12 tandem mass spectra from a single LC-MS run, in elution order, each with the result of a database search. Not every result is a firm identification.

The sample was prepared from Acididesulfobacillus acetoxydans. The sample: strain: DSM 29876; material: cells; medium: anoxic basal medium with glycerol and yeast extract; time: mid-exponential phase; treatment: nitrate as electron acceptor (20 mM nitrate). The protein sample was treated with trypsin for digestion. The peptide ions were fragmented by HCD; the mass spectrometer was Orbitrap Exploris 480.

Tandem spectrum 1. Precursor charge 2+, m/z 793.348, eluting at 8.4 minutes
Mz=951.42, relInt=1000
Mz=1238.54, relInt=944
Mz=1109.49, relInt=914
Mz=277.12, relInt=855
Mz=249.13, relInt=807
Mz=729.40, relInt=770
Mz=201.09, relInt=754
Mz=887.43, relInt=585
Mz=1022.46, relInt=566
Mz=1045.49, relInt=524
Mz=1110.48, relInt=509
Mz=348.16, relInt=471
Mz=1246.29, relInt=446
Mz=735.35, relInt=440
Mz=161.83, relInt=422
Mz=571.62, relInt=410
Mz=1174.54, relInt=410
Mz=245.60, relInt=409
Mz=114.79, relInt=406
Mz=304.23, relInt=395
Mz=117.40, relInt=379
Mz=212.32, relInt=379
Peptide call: EFAESASEQQQM[Oxidation]GK
Confidence: good
Alternative assignments: none
PTMs: oxidation on M12
Intensity explained: 61%
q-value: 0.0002
Protein: Chaperone protein DnaJ (dnaJ, A0A8S0X2P3)
Identified fragments:
951.42 → y8
1238.54 → y11
1109.49 → y10
277.12 → b2
249.13 → a2
201.09 → internal AE
887.43 → y8-64
1022.46 → y9
348.16 → b3
735.35 → y6
1174.54 → y11-64

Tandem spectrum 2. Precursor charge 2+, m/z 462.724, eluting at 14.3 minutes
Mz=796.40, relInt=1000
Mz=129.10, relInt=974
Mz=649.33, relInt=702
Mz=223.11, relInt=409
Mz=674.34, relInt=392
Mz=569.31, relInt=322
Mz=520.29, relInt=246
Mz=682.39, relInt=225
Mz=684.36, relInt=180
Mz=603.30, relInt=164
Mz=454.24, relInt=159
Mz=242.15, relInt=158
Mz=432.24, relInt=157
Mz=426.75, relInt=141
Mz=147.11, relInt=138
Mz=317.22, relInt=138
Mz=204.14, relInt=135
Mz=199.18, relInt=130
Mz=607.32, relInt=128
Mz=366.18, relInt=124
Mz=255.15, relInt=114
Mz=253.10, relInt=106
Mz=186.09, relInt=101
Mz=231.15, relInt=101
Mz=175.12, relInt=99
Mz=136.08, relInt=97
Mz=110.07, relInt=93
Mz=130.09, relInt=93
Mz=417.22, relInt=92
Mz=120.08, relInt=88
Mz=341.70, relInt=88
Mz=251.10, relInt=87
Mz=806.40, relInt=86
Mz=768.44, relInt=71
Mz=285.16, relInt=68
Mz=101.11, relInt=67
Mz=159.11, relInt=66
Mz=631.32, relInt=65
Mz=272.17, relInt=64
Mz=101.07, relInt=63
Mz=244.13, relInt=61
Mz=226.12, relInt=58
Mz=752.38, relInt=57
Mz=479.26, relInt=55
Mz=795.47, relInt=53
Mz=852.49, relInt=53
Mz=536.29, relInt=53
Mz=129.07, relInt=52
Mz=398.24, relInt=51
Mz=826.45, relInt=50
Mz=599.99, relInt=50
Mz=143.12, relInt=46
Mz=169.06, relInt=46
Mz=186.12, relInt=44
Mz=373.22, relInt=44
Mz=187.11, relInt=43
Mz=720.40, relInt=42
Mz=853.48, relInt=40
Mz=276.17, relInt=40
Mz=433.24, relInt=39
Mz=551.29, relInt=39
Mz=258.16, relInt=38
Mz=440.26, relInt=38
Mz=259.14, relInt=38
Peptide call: SYAWQNR
Confidence: good
Alternative assignments: none
PTMs: none
Intensity explained: 16%
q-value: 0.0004
Protein: Bacterial regulatory proteins, tetR family (DEACI_0232, A0A8S0XA95)
Identified fragments:
223.11 → a2
674.34 → y5
603.30 → y4
175.12 → y1
136.08 → immonium Y
417.22 → y3
251.10 → b2
101.07 → immonium Q
Probably co-isolated: AGLLHDIGK, 2+, precursor 462.27. Ions: b2 129.07, y1 147.11, y2 204.14, b3 242.15, y3 317.22, y5 569.31, b6 607.32, y6 682.39

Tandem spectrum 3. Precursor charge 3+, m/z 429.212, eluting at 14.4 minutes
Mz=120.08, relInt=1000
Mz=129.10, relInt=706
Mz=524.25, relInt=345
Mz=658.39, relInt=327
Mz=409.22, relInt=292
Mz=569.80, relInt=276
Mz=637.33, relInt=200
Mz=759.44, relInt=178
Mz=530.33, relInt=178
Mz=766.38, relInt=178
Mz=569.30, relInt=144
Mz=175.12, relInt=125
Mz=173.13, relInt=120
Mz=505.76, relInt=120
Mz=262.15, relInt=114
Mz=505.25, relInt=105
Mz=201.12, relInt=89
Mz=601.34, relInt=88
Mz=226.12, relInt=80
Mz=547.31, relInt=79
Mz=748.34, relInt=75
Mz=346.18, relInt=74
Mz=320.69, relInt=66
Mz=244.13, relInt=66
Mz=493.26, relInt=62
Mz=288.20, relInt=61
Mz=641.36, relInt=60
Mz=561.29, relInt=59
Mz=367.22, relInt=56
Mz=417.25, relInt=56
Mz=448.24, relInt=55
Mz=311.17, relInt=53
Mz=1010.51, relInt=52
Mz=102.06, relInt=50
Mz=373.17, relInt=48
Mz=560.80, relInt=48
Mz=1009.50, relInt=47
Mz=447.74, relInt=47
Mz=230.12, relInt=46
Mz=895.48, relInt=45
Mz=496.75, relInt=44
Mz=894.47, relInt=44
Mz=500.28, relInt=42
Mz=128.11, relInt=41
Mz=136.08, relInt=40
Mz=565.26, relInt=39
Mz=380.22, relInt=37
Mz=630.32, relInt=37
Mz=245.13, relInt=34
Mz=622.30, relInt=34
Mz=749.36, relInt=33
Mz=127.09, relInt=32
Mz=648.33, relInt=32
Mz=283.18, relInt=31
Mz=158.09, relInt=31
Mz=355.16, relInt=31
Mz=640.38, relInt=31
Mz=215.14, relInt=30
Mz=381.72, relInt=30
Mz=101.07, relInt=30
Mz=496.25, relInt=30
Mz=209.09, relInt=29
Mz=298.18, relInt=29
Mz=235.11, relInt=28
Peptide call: KGDTYVEFGGGR
Confidence: good
Alternative assignments: none
PTMs: none
Intensity explained: 22%
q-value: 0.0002
Protein: CO-methylating acetyl-CoA synthase (DEACI_1304, A0A8S0WGF2)
Identified fragments:
120.08 → immonium F
175.12 → y1
346.18 → y4
493.26 → y5
102.06 → immonium E
136.08 → immonium Y
565.26 → b5
622.30 → y6
158.09 → y1-17
Probably co-isolated: FKDKELDFSR, 3+, precursor 428.89. Ions: y2 262.15, y3 409.22, y4 524.25, y5 637.33, y6 766.38, y7 894.47, y8 1009.50

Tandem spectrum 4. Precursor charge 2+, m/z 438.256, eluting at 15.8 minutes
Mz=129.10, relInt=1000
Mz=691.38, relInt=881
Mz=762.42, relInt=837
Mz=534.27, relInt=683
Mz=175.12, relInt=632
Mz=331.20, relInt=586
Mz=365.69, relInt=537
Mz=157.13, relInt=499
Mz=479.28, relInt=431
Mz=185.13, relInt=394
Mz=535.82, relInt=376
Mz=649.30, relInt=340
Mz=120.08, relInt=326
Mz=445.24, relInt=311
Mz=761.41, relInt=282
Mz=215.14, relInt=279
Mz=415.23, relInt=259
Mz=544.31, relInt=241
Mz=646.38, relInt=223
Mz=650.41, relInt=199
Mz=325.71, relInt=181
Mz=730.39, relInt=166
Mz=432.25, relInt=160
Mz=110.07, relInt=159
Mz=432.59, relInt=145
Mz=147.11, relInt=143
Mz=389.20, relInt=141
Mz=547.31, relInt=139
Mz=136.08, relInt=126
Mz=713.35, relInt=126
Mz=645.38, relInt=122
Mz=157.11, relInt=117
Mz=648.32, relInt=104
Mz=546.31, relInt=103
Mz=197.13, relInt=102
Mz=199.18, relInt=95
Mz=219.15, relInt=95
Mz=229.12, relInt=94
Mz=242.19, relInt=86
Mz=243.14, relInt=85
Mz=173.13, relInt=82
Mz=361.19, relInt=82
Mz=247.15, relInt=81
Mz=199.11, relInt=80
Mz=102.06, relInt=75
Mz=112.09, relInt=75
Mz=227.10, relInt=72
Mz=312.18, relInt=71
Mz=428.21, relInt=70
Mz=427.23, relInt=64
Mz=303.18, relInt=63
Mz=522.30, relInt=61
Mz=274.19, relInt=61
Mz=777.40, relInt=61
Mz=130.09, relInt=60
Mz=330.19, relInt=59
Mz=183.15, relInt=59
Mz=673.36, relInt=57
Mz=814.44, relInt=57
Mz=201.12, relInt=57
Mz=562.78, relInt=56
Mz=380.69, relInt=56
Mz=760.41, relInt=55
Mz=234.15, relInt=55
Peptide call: IAFVNPSK
Confidence: firm
Alternative assignments: none
PTMs: none
Intensity explained: 42%
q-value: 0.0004
Protein: 4Fe-4S ferredoxin-type iron-sulfur binding domain profile (DEACI_2867, A0A8S0WQ39)
Identified fragments:
129.10 → y1-18
691.38 → y6
762.42 → y7
331.20 → y3
157.13 → a2
185.13 → b2
120.08 → immonium F
445.24 → y4
544.31 → y5
147.11 → y1
361.19 → internal FVN
428.21 → y4-17
427.23 → y4-18
130.09 → y1-17
673.36 → y6-18
234.15 → y2

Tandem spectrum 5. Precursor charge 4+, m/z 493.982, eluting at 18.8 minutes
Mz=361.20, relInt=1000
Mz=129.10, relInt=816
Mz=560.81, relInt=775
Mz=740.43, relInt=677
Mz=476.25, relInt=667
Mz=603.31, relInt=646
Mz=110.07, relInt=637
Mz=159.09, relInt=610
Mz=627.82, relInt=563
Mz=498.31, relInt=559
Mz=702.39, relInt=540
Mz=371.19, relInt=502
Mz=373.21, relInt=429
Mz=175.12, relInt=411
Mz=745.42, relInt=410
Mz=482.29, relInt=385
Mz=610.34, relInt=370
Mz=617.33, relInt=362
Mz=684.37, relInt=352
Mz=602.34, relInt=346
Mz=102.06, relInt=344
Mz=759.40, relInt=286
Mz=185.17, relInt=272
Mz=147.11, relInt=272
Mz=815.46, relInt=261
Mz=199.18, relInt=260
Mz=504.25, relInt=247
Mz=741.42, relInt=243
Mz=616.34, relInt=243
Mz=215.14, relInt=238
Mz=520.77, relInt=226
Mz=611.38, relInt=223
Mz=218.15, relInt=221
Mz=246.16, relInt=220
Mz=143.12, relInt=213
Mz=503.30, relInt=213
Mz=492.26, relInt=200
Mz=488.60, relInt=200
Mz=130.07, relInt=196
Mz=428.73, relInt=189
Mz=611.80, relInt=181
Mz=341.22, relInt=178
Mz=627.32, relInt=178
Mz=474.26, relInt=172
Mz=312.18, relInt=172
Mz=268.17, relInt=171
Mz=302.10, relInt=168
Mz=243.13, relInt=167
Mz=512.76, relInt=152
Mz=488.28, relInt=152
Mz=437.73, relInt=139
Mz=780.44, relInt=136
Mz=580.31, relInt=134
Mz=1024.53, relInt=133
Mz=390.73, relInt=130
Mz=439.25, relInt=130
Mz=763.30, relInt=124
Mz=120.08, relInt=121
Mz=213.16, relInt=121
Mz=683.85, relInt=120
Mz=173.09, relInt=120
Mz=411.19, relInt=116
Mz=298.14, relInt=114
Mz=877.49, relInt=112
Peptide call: ERNM[Oxidation]ESWDEGLQGIHR
Confidence: good
Alternative assignments: none
PTMs: oxidation on M4
Intensity explained: 20%
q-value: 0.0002
Protein: 4-hydroxy-3-methylbut-2-enyl diphosphate reductase (ispH, A0A8S0WGN4)
Identified fragments:
110.07 → immonium H
159.09 → immonium W
175.12 → y1
482.29 → y4
610.34 → y5
102.06 → a1
504.25 → y9-17^2
312.18 → y2
512.76 → y9^2
780.44 → y7
1024.53 → y9
390.73 → y7^2
763.30 → b6

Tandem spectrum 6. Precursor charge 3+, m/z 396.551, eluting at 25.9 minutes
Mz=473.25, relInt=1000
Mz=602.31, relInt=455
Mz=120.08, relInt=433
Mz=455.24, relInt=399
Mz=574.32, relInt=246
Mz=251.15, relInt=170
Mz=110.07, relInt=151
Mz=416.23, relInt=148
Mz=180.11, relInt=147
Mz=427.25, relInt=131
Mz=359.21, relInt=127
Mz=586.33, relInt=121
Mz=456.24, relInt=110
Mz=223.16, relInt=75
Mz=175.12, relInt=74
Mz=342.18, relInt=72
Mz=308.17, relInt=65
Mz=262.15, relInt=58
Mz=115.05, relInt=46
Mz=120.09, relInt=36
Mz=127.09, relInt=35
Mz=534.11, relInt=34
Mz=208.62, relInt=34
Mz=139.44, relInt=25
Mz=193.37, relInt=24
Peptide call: HLGFFLGGPSR
Confidence: firm
Alternative assignments: none
PTMs: none
Intensity explained: 94%
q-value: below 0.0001
Protein: 4-hydroxybutyrate coenzyme A transferase (DEACI_1118, A0A8S0Y2A6)
Identified fragments:
473.25 → y5
602.31 → b5
120.08 → immonium F
455.24 → b4
574.32 → a5
251.15 → b2
110.07 → immonium H
416.23 → y4
180.11 → y3^2
427.25 → a4
359.21 → y3
586.33 → y6
223.16 → a2
175.12 → y1
342.18 → y3-17
308.17 → b3
262.15 → y2
115.05 → internal GG
208.62 → y4^2

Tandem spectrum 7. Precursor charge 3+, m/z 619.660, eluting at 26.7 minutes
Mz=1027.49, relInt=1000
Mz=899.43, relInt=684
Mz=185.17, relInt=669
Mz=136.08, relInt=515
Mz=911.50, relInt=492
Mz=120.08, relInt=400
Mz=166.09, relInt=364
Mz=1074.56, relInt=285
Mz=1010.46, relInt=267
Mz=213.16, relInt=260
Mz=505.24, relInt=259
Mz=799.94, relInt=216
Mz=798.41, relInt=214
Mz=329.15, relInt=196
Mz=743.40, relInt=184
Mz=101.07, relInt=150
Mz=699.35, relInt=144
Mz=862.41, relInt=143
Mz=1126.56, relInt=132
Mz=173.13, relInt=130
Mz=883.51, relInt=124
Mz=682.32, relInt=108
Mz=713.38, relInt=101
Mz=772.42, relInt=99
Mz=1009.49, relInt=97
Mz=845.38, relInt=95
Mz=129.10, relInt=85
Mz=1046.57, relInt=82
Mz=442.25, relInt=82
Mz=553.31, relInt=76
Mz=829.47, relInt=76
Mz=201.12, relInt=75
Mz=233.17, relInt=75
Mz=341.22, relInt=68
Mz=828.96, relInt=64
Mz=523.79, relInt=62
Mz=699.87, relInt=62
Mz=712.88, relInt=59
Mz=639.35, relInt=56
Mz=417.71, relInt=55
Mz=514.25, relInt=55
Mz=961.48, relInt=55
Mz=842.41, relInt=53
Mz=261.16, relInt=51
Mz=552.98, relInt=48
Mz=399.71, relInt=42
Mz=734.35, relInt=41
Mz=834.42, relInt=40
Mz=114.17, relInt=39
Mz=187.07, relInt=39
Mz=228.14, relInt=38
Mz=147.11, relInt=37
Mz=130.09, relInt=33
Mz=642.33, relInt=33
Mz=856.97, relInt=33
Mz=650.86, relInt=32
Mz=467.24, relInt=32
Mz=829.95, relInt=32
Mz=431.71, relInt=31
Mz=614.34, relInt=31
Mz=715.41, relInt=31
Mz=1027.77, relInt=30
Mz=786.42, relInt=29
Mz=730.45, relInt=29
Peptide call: EGVFFVDDNFIGNKKK
Confidence: good
Alternative assignments: none
PTMs: none
Intensity explained: 10%
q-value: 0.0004
Protein: Cobalamin (Vitamin B12)-binding domain protein (DEACI_2404, A0A8S0XBX1)
Identified fragments:
120.08 → immonium F
129.10 → y1-18
1046.57 → y9-17
523.79 → y9-17^2
712.88 → y12^2
639.35 → y11^2
187.07 → b2
147.11 → y1
130.09 → y1-17
786.42 → y13^2
Probably co-isolated: LVQGERDLYF, 2+, precursor 620.32. Ions: y1 166.09, b2 213.16, y2 329.15, b3 341.22, b7 798.41, y6 842.41, y7 899.43, b8 911.50, y8 1027.49, b9 1074.56, y9 1126.56

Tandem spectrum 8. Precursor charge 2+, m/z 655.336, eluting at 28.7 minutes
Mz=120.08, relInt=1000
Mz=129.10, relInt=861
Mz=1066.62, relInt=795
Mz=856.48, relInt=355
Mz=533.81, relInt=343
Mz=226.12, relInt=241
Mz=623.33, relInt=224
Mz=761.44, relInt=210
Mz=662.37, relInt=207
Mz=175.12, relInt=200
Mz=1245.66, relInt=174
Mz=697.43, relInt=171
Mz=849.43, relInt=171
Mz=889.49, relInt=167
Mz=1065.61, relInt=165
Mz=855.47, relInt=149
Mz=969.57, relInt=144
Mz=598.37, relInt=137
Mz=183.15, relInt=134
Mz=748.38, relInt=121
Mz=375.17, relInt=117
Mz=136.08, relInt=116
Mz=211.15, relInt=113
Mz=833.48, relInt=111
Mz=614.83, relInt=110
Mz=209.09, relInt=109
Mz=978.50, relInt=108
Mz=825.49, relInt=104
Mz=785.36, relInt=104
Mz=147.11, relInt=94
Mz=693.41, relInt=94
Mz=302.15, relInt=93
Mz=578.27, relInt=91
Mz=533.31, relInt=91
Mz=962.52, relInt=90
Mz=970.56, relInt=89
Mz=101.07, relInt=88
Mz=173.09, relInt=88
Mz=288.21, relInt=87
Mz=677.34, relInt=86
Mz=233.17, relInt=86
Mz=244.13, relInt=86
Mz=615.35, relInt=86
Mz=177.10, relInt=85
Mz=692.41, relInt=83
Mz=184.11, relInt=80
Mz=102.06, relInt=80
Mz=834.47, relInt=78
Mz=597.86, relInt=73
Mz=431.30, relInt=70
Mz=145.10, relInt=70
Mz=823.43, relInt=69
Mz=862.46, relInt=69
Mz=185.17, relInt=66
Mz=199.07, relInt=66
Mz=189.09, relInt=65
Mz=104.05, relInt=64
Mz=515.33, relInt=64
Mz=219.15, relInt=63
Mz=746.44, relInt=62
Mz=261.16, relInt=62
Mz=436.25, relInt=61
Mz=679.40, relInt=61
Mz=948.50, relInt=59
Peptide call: ESGFQVM[Oxidation]NLLR
Confidence: firm
Alternative assignments: none
PTMs: oxidation on M7
Intensity explained: 29%
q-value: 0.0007
Identified fragments:
120.08 → immonium F
761.44 → y6
662.37 → y5
175.12 → y1
697.43 → y6-64
889.49 → y7
598.37 → y5-64
375.17 → internal QVM[Oxidation]
825.49 → y7-64
101.07 → immonium Q
288.21 → y2
102.06 → a1
199.07 → b2-18
189.09 → a2
104.05 → immonium M
515.33 → y4
Probably co-isolated: ATFIESAPWESSIDGKVK, 3+, precursor 655.68. Ions: y1 147.11, b2 173.09, y4 431.30, y7 746.44, y8 833.48, y9 962.52, y11 1245.66

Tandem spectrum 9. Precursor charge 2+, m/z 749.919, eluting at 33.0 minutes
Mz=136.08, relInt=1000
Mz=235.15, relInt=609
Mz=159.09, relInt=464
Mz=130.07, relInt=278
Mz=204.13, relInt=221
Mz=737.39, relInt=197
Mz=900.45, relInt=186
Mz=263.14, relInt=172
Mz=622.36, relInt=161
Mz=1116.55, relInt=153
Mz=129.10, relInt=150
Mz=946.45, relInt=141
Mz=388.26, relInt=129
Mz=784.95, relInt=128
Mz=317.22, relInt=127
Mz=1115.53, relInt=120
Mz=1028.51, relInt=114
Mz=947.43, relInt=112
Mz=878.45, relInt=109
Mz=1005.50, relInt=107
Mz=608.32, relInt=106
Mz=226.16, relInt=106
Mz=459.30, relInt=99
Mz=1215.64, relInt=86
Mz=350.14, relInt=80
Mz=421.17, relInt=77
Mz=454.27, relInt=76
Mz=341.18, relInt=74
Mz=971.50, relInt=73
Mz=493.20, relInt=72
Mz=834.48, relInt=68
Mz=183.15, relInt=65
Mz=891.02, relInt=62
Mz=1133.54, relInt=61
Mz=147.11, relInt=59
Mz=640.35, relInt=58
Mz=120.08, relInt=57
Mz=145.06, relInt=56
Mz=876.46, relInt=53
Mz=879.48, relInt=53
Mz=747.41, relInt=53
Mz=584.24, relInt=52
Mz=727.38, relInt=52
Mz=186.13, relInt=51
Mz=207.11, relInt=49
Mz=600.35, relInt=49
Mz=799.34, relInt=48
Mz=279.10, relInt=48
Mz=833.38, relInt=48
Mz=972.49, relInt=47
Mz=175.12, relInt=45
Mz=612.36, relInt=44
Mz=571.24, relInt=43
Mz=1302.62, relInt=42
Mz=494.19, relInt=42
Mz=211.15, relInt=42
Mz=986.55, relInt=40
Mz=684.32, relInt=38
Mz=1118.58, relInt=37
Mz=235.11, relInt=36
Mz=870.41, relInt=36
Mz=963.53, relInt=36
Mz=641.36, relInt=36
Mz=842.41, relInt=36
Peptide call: LGIPIEEFGPTAVR
Confidence: good
Alternative assignments: none
PTMs: none
Intensity explained: 8%
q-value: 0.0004
Protein: Activator of (R)-2-hydroxyglutaryl-CoA dehydratase (DEACI_2555, A0A8S0XY60)
Identified fragments:
1005.50 → y9
608.32 → y11^2
1215.64 → y11
120.08 → immonium F
876.46 → y8
747.41 → y7
600.35 → y6
175.12 → y1
1118.58 → y10
Probably co-isolated: YVDDPKDLWSGAYDYAAIGK, 3+, precursor 749.70. Ions: y1 147.11, y2 204.13, b2 263.14, y3 317.22, y4 388.26, y6 622.36, y7 737.39, y8 900.45, b8 946.45, y10 1028.51, y11 1115.53

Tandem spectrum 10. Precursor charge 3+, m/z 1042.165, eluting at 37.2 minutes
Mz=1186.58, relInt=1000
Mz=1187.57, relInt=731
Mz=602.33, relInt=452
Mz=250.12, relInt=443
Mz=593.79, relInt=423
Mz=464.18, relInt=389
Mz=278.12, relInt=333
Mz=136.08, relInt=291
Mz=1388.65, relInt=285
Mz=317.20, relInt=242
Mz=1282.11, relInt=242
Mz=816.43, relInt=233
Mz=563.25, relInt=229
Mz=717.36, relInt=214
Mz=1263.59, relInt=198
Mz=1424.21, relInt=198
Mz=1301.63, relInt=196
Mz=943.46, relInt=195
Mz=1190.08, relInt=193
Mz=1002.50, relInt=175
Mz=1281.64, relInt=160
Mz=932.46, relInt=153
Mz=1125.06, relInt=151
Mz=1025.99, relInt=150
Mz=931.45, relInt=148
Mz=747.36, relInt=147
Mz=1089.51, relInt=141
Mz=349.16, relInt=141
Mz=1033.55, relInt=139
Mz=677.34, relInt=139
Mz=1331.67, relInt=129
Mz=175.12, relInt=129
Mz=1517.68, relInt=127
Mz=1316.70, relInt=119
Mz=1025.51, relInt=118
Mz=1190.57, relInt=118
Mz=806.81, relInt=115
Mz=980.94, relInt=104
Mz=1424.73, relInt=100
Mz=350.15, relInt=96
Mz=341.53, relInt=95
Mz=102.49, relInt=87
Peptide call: NYADVLAEAQKLGYAESDPSADVDGLDAAR
Confidence: firm
Alternative assignments: none
PTMs: none
Intensity explained: 73%
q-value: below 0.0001
Protein: Homoserine dehydrogenase (DEACI_0775, A0A8S0WYT0)
Identified fragments:
1186.58 → y12
602.33 → y6
250.12 → a2
593.79 → y12^2
464.18 → b4
278.12 → b2
136.08 → immonium Y
1388.65 → y14
317.20 → y3
1282.11 → b25-17^2
816.43 → y8
563.25 → b5
717.36 → y7
1424.21 → y28^2
1301.63 → y13
1002.50 → y10
1281.64 → y25^2
932.46 → y9 iso1
1125.06 → y22^2
931.45 → y9
747.36 → b7
1089.51 → y11
349.16 → b3
175.12 → y1
1517.68 → y15
1316.70 → b12
1025.51 → y20^2

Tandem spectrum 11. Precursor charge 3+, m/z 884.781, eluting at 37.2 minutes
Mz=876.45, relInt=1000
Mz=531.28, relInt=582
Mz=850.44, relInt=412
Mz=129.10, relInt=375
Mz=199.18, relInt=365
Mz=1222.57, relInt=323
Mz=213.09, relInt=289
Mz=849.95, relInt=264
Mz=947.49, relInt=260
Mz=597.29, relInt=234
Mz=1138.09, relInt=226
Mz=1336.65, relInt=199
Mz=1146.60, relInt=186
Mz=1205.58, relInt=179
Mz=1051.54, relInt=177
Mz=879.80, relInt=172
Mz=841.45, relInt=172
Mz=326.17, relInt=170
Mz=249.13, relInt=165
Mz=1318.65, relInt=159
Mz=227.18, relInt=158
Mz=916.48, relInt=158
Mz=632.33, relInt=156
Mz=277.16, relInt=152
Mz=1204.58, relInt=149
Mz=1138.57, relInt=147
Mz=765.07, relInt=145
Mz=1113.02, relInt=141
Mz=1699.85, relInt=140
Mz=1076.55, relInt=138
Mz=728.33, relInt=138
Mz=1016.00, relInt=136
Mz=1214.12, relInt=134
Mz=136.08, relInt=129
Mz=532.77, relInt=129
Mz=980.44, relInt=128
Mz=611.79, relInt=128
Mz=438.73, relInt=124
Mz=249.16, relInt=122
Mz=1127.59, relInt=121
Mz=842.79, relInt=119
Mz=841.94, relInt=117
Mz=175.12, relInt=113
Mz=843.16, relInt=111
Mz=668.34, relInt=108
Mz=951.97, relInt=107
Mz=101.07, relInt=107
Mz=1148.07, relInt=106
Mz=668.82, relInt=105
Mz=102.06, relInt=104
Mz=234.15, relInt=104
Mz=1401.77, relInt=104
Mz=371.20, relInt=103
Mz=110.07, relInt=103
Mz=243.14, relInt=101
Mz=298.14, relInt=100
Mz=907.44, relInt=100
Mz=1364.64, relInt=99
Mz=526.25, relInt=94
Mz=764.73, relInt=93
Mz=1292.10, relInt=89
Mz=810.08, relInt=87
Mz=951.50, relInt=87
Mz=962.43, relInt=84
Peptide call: YLAQSGSDTGLEILEQAPFTPAESK
Confidence: good
Alternative assignments: none
PTMs: none
Intensity explained: 38%
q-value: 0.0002
Protein: 4Fe-4S ferredoxin-type, iron-sulphur binding domain protein (DEACI_4124, A0A8S0X1U4)
Identified fragments:
876.45 → y8
531.28 → y5
129.10 → y1-18
1222.57 → b12
947.49 → y9
1205.58 → y11 iso1
632.33 → y6
277.16 → b2
1204.58 → y11
136.08 → immonium Y
980.44 → b10
438.73 → y8^2
249.16 → a2
101.07 → immonium Q
102.06 → immonium E
234.15 → y2
371.20 → internal LEQ
962.43 → b10-18

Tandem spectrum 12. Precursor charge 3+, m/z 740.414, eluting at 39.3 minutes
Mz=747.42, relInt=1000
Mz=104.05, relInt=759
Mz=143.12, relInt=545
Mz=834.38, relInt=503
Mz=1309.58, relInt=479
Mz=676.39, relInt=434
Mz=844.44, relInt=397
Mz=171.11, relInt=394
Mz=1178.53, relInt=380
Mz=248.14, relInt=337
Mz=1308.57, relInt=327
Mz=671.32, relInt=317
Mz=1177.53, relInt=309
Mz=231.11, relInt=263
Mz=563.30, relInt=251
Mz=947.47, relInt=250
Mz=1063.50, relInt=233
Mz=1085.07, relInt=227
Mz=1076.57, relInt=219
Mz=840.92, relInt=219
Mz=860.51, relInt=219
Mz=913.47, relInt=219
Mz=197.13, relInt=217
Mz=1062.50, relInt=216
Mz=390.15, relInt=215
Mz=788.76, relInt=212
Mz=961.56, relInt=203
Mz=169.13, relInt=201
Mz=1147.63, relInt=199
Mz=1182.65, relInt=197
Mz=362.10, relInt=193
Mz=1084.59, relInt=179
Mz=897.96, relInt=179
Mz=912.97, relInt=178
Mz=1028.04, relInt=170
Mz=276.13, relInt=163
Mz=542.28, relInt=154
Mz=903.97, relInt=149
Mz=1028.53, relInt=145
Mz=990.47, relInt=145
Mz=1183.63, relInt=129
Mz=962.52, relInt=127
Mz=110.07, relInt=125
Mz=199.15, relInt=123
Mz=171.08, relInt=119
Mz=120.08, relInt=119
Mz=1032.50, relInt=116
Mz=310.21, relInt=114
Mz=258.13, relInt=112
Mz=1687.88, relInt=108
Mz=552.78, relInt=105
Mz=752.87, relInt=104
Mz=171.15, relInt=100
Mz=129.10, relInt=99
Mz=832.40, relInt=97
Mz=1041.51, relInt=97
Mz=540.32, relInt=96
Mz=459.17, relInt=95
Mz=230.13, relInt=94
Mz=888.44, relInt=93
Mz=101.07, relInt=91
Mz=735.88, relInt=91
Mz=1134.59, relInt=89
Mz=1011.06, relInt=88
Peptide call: VVLLNSAAEEIFSRPFAEVK
Confidence: tentative
Alternative assignments: none
Identified fragments:
840.92 → y15^2
897.96 → y16^2
1028.04 → b19-18^2
1028.53 → b19-17^2
199.15 → b2
120.08 → immonium F
171.15 → a2
129.10 → y1-18
1011.06 → y18^2
Probably co-isolated: QFMSTPVIMVHPNDTIADTIALMREK, 4+, precursor 740.38. Ions: b2 276.13, y4 563.30, y5 676.39, y6 747.42, y7 860.51